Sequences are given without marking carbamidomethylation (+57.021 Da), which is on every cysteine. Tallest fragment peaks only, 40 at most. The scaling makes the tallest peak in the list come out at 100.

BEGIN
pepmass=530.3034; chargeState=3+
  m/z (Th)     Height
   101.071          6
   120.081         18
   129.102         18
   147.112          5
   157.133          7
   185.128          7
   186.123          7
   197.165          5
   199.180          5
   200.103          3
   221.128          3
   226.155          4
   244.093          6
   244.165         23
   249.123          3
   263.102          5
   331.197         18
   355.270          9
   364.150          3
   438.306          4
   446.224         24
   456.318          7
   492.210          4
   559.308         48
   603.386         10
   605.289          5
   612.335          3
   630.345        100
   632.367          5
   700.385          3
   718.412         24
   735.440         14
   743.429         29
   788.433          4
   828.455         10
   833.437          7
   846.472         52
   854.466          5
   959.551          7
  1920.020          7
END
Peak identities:
186.123,b3++ +LTR
559.308,b9++
743.429,b6-H2O+
Ranking:
* LTRYLNWIGVPTR (doubtful, 35%)

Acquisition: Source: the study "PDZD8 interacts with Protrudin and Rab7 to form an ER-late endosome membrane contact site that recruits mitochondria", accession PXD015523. The material is from Homo sapiens. Experimental condition: strain: HCT116; material: cells; treatment: DSP crosslinking; extract: immunoprecipitation, on-bead tryptic digest. The peptides come from proteins digested with trypsin. Instrument of acquisition: Q Exactive Plus. Fragment peaks have been charge-reduced to 1+ wherever their charge could be determined.